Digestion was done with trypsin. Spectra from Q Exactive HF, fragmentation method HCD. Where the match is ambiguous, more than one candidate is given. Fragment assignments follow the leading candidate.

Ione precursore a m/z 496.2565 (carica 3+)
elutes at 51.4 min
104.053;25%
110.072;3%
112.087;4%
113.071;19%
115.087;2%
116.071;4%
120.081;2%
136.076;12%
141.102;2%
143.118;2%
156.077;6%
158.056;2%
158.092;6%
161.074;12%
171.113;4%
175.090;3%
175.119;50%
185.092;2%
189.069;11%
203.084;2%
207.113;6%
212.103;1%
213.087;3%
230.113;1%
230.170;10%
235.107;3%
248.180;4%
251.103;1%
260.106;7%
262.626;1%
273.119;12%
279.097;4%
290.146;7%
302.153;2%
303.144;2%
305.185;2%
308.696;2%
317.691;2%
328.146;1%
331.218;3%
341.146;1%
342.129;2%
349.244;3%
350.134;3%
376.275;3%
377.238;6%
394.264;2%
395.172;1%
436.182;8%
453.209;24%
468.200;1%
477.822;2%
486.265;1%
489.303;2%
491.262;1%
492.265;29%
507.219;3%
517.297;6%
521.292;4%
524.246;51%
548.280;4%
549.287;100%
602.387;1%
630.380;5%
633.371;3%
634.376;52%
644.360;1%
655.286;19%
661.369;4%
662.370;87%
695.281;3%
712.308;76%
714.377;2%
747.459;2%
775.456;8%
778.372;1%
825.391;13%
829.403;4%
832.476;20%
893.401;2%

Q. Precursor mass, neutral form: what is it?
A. 1485.748 Da, i.e. (m/z − 1.00728) × 3.

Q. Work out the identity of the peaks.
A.
- y1 +R, 175.119
- y2 +D, 290.146
- y3 +Y, 453.209
- y4 +A, 524.246
- y4^2, 262.626
- y5 +M, 655.286
- y5^2, 328.146
- y6 +G, 712.308
- y7 +L, 825.391
- b1 +[+229.1629]-F, 377.238
- b2 +D, 492.265
- b3 +G, 549.287
- b4 +I, 662.370
- b5 +L, 775.456
- b6 +G, 832.476
- y1-17, 158.092
- y2-17, 273.119
- y3-17, 436.182
- y4-17, 507.219
- y6-17, 695.281
- b4-18, 644.360
- a1, 349.244
- a3, 521.292
- a4, 634.376
- a5, 747.459
- internal GI-28, 143.118
- internal GM-28, 161.074
- internal GI, 171.113
- internal MA-28, 175.090
- internal GM, 189.069
- internal MA, 203.084
- internal AY-28, 207.113
- internal AY, 235.107
- internal YD-28, 251.103
- internal GMA, 260.106
- internal YD, 279.097
- internal LGM, 302.153
- internal AYD, 350.134
- imm(M), 104.053
- imm(R-17), 112.087
- imm(F), 120.081
- imm(Y), 136.076
- cleaved tag, 230.170

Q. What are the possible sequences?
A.
* [+229.1629]-FDGILGMAYDR (prob. 99%)

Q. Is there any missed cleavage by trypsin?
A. No, none.

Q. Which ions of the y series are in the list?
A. y1, y2, y3, y4, y5, y6 and y7.

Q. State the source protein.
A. Cathepsin D (catD, A0A2S1TY87), residues 169 to 179.

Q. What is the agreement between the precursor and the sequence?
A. The expected m/z is 496.2569, making the error -0.8 ppm.